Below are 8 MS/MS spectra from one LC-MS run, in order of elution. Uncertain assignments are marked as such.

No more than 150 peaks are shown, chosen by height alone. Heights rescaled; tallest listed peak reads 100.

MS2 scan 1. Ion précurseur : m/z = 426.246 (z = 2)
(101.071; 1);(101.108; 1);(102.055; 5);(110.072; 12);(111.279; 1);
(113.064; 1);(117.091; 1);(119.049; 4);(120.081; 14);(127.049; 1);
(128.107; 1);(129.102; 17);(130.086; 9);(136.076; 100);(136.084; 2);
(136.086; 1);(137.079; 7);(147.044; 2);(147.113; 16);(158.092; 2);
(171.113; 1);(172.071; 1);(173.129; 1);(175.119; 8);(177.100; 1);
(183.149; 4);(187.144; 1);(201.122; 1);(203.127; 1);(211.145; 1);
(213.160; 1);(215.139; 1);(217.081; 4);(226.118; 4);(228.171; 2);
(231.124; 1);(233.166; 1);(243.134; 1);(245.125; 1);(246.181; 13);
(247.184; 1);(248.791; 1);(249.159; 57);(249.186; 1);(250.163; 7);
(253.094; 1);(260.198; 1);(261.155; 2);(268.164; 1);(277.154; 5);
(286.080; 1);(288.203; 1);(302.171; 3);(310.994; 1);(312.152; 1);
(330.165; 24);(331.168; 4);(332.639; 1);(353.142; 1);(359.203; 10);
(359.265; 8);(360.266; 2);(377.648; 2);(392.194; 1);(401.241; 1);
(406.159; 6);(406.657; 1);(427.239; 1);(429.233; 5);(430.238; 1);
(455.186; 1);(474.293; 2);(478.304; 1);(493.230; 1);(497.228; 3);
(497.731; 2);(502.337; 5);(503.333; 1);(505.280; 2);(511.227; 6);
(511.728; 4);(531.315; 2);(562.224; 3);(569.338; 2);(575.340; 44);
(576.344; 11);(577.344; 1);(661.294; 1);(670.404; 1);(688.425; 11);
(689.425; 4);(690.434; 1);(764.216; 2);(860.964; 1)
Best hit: YITDIVK (prob. 99%)
Matched intensity: 71%
From protein: Small subunit processome component 20 homolog (Utp20, Q5XG71)
Neutral mass: 850.477 Da
Order not fixed by the main ion series: none
Peak assignments:
147.113,y1
246.181,y2
359.265,y3
474.293,y4
575.340,y5
688.425,y6
277.154,b2
493.230,b4
129.102,y1-H2O
130.086,y1-NH3
228.171,y2-H2O
249.159,a2
187.144,internal-IT-CO
213.160,internal-IV
215.139,internal-IT
217.081,internal-TD
312.152,internal-ITD-H2O
330.165,internal-ITD
429.233,internal-TDIV
101.108,K immonium
136.076,Y immonium
137.079,Y immonium iso1
247.184,y2 iso1
250.163,a2 iso1
331.168,internal-ITD iso1
360.266,y3 iso1
430.238,internal-TDIV iso1
576.344,y5 iso1
577.344,y5 iso2
689.425,y6 iso1
690.434,y6 iso2

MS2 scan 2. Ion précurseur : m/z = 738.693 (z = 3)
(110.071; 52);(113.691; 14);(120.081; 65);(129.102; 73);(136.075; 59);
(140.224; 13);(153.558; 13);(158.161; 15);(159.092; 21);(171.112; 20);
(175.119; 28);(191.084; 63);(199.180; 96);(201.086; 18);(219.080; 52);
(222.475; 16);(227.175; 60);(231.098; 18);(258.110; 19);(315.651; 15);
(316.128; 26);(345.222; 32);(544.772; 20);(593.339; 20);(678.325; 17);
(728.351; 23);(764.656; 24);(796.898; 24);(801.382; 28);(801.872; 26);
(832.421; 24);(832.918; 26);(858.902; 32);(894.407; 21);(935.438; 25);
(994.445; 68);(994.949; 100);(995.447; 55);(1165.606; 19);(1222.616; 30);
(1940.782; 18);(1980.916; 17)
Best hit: LLAEADFGPPDERDDLDGLR (prob. 90%)
Matched intensity: 45%
From protein: Putative ribosome-binding factor A, mitochondrial (Rbfa, Q6P3B9)
Neutral mass: 2213.057 Da
Order not fixed by the main ion series: A3-E4, F7-D11, E12-D17, G18-L19
Peak assignments:
175.119,y1
345.222,y3
544.772,y9 2+
801.382,y14 2+
858.902,y15 2+
894.407,y16 2+
994.445,y18 2+
227.175,b2
935.438,b17 2+
199.180,a2
120.081,F immonium
994.949,y18 2+ iso1
995.447,y18 2+ iso2

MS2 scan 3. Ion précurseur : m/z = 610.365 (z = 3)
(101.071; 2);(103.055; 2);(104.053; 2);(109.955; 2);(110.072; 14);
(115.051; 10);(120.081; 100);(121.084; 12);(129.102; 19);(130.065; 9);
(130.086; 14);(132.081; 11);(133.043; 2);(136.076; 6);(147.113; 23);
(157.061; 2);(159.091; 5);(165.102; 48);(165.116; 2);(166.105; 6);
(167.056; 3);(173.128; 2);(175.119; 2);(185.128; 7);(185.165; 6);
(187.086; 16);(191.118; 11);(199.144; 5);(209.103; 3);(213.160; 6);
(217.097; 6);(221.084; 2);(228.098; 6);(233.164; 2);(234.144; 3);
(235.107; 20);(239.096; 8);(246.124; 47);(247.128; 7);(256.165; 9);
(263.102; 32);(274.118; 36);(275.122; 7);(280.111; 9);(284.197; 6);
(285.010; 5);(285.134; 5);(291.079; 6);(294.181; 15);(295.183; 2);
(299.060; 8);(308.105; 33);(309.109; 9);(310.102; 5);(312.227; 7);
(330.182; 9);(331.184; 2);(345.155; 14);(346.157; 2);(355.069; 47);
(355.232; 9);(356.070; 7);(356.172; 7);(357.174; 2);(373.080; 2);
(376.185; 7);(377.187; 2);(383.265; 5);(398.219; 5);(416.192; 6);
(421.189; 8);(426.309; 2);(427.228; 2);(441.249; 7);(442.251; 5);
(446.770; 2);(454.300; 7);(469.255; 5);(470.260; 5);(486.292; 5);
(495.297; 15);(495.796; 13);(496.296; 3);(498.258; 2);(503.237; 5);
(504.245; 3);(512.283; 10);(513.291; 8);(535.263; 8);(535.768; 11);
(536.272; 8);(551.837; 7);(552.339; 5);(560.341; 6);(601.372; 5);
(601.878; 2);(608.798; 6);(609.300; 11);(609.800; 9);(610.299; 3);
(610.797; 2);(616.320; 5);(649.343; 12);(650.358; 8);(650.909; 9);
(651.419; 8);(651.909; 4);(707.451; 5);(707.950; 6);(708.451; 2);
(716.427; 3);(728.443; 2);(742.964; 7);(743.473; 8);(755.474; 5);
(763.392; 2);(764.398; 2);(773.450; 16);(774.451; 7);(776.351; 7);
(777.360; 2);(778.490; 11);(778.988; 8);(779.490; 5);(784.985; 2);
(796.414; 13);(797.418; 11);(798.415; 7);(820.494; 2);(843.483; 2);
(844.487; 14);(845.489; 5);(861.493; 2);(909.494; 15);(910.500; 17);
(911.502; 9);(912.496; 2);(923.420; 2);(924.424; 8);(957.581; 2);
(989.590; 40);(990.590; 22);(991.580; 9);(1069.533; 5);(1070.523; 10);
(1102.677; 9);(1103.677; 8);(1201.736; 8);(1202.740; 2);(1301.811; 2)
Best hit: SWAALVVLPHLRPLEK (prob. 99%)
Matched intensity: 33%
From protein: Small subunit processome component 20 homolog (Utp20, Q5XG71)
Neutral mass: 1828.073 Da
Order not fixed by the main ion series: S1-W2, L11-R12, P13-E15
Peak assignments:
147.113,y1
486.292,y4
755.474,y6
446.770,y7 2+
989.590,y8
495.297,y8 2+
1102.677,y9
551.837,y9 2+
1201.736,y10
601.372,y10 2+
650.909,y11 2+
707.451,y12 2+
742.964,y13 2+
778.490,y14 2+
274.118,b2
345.155,b3
416.192,b4
129.102,y1-H2O
130.086,y1-NH3
130.065,y2-NH3 2+
246.124,a2
256.165,internal-AAL
284.197,internal-ALV
312.227,internal-LVV
355.232,internal-AALV
383.265,internal-ALVV
110.072,H immonium
159.091,W immonium
247.128,a2 iso1
275.122,b2 iso1
346.157,b3 iso1
495.796,y8 2+ iso1
496.296,y8 2+ iso2
552.339,y9 2+ iso1
601.878,y10 2+ iso1
707.950,y12 2+ iso1
708.451,y12 2+ iso2
778.988,y14 2+ iso1
779.490,y14 2+ iso2
990.590,y8 iso1
1103.677,y9 iso1
1202.740,y10 iso1
Probably mixed in: FC[+57.0215]LFHAFFK [z=2] - y2 294.181, b2 308.105, b3 421.189, y3 441.249, y4 512.283, y5 649.343, b6 776.351, y6 796.414, y7 909.494, b7 923.420, y8 1069.533

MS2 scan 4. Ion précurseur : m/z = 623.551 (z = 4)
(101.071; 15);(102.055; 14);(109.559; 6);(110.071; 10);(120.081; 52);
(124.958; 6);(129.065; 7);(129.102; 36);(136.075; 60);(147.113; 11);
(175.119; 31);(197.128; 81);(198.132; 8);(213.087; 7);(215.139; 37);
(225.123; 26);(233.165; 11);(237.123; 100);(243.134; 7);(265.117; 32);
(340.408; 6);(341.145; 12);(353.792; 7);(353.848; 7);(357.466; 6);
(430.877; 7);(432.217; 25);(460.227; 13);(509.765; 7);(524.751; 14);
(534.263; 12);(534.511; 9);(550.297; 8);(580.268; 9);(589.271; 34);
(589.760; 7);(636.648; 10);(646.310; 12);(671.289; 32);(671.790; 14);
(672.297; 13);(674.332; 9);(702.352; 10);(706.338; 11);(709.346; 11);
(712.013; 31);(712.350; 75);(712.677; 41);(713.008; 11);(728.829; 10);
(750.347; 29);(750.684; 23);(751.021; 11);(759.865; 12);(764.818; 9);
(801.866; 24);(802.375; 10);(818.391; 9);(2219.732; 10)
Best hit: EIDPENFKDIIEETEEKAADR (prob. 99%)
Matched intensity: 43%
From protein: Small subunit processome component 20 homolog (Utp20, Q5XG71)
Neutral mass: 2490.175 Da
Order not fixed by the main ion series: E1-I2, P4-E5, N6-K8, E15-K17, A18-D20
Peak assignments:
175.119,y1
432.217,y4
818.391,y7
460.227,y8 2+
524.751,y9 2+
589.271,y10 2+
430.877,y11 3+
702.352,y12 2+
759.865,y13 2+
636.648,y16 3+
712.013,y18 3+
534.263,y18 4+
243.134,b2
580.268,y10-H2O 2+
225.123,b2-H2O
102.055,a1
215.139,a2
341.145,internal-PEN
120.081,F immonium
534.511,y18 4+ iso1
712.350,y18 3+ iso1
712.677,y18 3+ iso2
713.008,y18 3+ iso3

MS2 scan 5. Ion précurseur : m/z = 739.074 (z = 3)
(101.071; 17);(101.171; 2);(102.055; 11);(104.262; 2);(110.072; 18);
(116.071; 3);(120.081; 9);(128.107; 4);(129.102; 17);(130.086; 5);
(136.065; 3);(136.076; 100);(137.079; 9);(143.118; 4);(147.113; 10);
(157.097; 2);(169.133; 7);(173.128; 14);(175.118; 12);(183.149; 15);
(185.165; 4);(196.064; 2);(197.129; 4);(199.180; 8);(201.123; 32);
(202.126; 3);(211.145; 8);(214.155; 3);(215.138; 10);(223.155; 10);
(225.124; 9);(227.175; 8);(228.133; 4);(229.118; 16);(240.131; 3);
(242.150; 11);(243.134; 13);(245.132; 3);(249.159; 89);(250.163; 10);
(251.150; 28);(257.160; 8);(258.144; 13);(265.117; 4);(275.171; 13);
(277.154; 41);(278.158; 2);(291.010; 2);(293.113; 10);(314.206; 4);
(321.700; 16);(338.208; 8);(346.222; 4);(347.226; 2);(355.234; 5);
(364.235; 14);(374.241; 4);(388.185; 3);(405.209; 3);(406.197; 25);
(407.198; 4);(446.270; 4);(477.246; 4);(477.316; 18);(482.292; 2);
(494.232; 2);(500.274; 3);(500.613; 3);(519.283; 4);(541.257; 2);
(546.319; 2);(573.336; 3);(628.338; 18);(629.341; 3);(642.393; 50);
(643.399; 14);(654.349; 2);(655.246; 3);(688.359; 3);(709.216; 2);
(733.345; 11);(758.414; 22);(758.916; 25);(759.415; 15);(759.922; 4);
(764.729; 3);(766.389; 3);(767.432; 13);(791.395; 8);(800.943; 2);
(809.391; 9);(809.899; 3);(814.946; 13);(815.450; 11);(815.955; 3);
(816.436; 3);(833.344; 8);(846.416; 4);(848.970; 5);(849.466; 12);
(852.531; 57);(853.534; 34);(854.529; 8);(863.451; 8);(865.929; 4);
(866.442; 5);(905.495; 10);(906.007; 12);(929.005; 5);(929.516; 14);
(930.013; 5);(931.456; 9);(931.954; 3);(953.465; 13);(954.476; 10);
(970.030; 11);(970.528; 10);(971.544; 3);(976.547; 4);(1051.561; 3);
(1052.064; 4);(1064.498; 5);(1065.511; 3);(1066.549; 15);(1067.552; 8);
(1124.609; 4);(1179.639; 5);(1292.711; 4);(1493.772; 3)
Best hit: LYELYLQLLLHQDQAVQK (prob. 99%)
Matched intensity: 44%
From protein: Small subunit processome component 20 homolog (Utp20, Q5XG71)
Neutral mass: 2214.200 Da
Order not fixed by the main ion series: L6-Q7, Q14-A15
Peak assignments:
147.113,y1
275.171,y2
374.241,y3
573.336,y5
688.359,y6
816.436,y7
953.465,y8
477.246,y8 2+
1066.549,y9
1179.639,y10
1292.711,y11
767.432,y13 2+
848.970,y14 2+
970.030,y16 2+
1051.561,y17 2+
277.154,b2
406.197,b3
519.283,b4
129.102,y1-H2O
130.086,y1-NH3
257.160,y2-H2O
258.144,y2-NH3
758.916,y13-NH3 2+
388.185,b3-H2O
905.495,b7-H2O
249.159,a2
355.234,internal-LQL
405.209,internal-YLQ
494.232,internal-LHQD
101.071,Q immonium
102.055,E immonium
110.072,H immonium
136.076,Y immonium
137.079,Y immonium iso1
250.163,a2 iso1
278.158,b2 iso1
407.198,b3 iso1
759.415,y13-NH3 2+ iso1
759.922,y13-NH3 2+ iso2
954.476,y8 iso1
970.528,y16 2+ iso1
1052.064,y17 2+ iso1
1067.552,y9 iso1
Probably mixed in: HLILPEKYPPPTELLDLQPLPVSALR [z=4] - y1 175.118, b2 251.150, b3 364.235, y4 446.270, b4 477.316, y6 642.393, y8 852.531

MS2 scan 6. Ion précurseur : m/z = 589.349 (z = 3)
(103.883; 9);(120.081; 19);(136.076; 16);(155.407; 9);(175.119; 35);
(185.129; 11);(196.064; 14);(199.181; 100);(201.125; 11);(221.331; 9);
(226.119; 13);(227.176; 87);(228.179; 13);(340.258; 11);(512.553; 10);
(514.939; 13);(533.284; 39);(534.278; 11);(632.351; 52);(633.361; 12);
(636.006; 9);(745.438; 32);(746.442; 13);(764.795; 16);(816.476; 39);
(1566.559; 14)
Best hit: LIILASGGPQALVNIMR (prob. 90%)
Matched intensity: 72%
From protein: Catenin beta-1 (Ctnnb1, Q02248)
Neutral mass: 1765.025 Da
Order not fixed by the main ion series: L4-Q10, N14-M16
Peak assignments:
175.119,y1
533.284,y4
632.351,y5
745.438,y6
816.476,y7
227.176,b2
340.258,b3
199.181,a2
185.129,internal-LA
226.119,internal-PQ
228.179,b2 iso1
746.442,y6 iso1

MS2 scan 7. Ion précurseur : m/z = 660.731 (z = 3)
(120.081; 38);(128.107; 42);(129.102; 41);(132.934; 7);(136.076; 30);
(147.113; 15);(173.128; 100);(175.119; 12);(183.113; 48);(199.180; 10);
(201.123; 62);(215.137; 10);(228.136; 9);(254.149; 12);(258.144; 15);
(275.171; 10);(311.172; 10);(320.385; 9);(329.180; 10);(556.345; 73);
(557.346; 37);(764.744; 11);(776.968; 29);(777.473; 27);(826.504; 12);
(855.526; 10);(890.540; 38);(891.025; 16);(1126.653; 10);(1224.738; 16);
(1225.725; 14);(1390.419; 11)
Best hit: VTAGVSLLLSVLRDPALQK (prob. 90%)
Matched intensity: 70%
From protein: Separin (Espl1, P60330)
Neutral mass: 1979.171 Da
Order not fixed by the main ion series: V1-T2, A3-G4, S6-L9, S10-D14, P15-L17
Peak assignments:
147.113,y1
275.171,y2
556.345,y5
1126.653,y10
776.968,y14 2+
826.504,y15 2+
890.540,y17 2+
201.123,b2
329.180,b4
129.102,y1-H2O
258.144,y2-NH3
183.113,b2-H2O
254.149,b3-H2O
311.172,b4-H2O
173.128,a2
228.136,internal-AGV
557.346,y5 iso1
777.473,y14 2+ iso1

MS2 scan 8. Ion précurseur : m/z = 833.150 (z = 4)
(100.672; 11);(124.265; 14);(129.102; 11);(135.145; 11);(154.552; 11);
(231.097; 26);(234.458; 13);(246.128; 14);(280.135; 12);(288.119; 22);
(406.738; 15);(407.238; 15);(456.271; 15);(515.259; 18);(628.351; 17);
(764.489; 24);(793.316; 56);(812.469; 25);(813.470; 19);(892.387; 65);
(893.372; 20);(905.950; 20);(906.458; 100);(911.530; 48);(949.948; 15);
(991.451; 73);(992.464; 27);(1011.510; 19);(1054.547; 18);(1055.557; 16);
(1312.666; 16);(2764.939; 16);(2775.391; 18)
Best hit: C[+57.0215]LQLILAVLSPVTNEDEDDNVVVTDDADEK (prob. 60%); something unlisted (prob. 40%)
Neutral mass: 3328.571 Da
Peak assignments:
793.316,y7
892.387,y8
991.451,y9
515.259,b4
628.351,b5
812.469,b7
911.530,b8
129.102,y1-H2O
246.128,a2
813.470,b7 iso1

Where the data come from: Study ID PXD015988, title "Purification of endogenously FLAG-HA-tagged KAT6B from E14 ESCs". Sampled organism(s): Mus musculus. Sample details: strain: E14 embryonic stem cells; material: nuclear extract; genotype: endogenous N-terminal FLAG-HA-tagged Kat6b; treatment: FLAG affinity purification, bait KAT6B; extract: anti-FLAG pull-down eluate, in-gel trypsin digest. For digestion, trypsin was used. Mass spectrometer: Orbitrap Fusion Lumos. Fragmentation method: HCD.